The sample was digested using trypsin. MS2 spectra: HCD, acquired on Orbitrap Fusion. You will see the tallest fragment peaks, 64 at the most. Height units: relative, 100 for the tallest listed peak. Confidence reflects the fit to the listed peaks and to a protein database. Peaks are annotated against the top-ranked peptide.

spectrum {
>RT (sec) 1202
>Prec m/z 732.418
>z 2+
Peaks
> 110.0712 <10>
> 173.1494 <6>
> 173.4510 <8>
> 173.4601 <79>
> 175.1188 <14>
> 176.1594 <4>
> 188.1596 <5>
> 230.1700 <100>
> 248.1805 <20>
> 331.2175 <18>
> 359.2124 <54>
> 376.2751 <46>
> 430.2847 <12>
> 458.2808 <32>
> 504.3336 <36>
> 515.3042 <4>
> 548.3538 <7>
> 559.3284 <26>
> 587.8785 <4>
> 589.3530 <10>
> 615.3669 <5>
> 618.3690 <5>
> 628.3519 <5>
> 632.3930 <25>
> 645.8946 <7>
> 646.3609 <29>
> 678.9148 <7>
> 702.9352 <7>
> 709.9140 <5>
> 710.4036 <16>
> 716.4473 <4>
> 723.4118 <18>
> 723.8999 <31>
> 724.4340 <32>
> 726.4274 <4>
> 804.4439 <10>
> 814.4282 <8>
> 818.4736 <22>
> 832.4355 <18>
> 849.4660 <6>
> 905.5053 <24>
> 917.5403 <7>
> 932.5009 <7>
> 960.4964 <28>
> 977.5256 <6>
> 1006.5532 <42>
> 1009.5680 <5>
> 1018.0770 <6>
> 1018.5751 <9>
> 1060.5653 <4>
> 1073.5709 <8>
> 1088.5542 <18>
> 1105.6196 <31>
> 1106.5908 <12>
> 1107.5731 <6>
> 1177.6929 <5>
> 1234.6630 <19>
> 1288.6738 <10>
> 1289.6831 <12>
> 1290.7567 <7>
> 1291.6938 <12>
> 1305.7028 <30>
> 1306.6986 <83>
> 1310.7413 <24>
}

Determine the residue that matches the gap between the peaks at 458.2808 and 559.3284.
That is a gap of 101.0476, so it matches threonine (T) (residue mass 101.0477).

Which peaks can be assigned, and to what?
376.2751 -> y1 +K[TMT6plex], 504.3336 -> y2 +Q, 632.3930 -> y3 +Q, 818.4736 -> y4 +W, 905.5053 -> y5 +S, 1006.5532 -> y6 +T, 1105.6196 -> y7 +V, 359.2124 -> b1 +[TMT6plex]-E, 458.2808 -> b2 +V, 559.3284 -> b3 +T, 646.3609 -> b4 +S, 832.4355 -> b5 +W, 960.4964 -> b6 +Q, 1088.5542 -> b7 +Q, 615.3669 -> y3-NH3, 628.3519 -> b4-H2O, 814.4282 -> b5-H2O, 331.2175 -> a1, 430.2847 -> a2, 618.3690 -> a4, 804.4439 -> a5, 932.5009 -> a6, 1060.5653 -> a7, 723.4118 -> precursor-H2O++, 723.8999 -> precursor-NH3++, 230.1700 -> whole tag

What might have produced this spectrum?
[TMT6plex]-EVTSWQQK[TMT6plex] 99%

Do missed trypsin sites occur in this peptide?
Count: 0.